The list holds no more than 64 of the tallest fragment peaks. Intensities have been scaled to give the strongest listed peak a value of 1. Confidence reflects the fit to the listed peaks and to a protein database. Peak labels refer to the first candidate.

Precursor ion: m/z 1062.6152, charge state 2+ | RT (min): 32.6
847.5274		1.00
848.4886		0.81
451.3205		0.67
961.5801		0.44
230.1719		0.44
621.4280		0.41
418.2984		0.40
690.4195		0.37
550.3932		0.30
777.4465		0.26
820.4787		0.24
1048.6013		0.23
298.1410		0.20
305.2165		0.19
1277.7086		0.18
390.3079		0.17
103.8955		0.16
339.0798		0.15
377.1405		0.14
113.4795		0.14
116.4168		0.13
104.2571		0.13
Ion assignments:
298.1410  internal-PEA
305.2165  cleaved tag
390.3079  a1
418.2984  b1
451.3205  y1
550.3932  y2
621.4280  y3
690.4195  b4
777.4465  b5
847.5274  y5
848.4886  b6
961.5801  b7
1048.6013  b8
1277.7086  b10
Sequences that fit:
- (tmtpro)-LSGQSAISTQPEAVK(tmtpro): very strong, 99%
Formula: C80[13C]14H160N20[15N]4O30 | Intensity explained: 79% | Backbone bonds with an ion: 10 of 14 | Protein: Microtubule-actin cross-linking factor 1, isoforms 1/2/3/4 (Macf1, Q9QXZ0)

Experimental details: Species sampled: Mus musculus. Sample conditions: material: medial prefrontal cortex. Proteins were digested with trypsin. MS/MS acquired on Orbitrap Fusion Lumos.